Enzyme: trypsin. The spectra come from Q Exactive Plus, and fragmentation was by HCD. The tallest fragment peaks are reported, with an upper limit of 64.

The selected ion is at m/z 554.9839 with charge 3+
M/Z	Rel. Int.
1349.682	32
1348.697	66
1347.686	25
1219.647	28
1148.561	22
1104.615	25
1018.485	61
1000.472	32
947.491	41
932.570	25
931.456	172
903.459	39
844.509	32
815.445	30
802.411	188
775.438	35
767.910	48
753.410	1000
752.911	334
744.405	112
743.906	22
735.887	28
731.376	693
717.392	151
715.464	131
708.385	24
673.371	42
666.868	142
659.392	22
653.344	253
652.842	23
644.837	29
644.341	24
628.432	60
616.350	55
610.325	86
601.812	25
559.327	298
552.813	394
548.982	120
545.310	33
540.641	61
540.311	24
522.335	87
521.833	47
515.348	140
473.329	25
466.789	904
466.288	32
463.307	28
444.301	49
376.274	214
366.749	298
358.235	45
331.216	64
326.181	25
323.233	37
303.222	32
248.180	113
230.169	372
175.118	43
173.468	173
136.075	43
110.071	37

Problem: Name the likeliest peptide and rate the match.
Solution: [+229.1629]-TIDGDAESLRK[+229.1629] 99%

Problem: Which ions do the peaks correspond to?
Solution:
230.17,whole tag
303.22,a1
323.23,y3^2
331.22,b1
358.24,y4-17^2
366.75,y4^2
376.27,y1
444.30,b2
466.79,y6^2
515.35,y2-17
548.98,p-18^3
552.81,y8^2
559.33,b3
601.81,y9-17^2
610.33,y9^2
616.35,b4
628.43,y3-17
644.34,b10^2
644.84,b10^2 iso1
666.87,y10^2
715.46,y4-17
731.38,b5
802.41,b6
844.51,y5-17
903.46,a7
931.46,b7
932.57,y6
1000.47,b8-18
1018.49,b8
1104.62,y8
1219.65,y9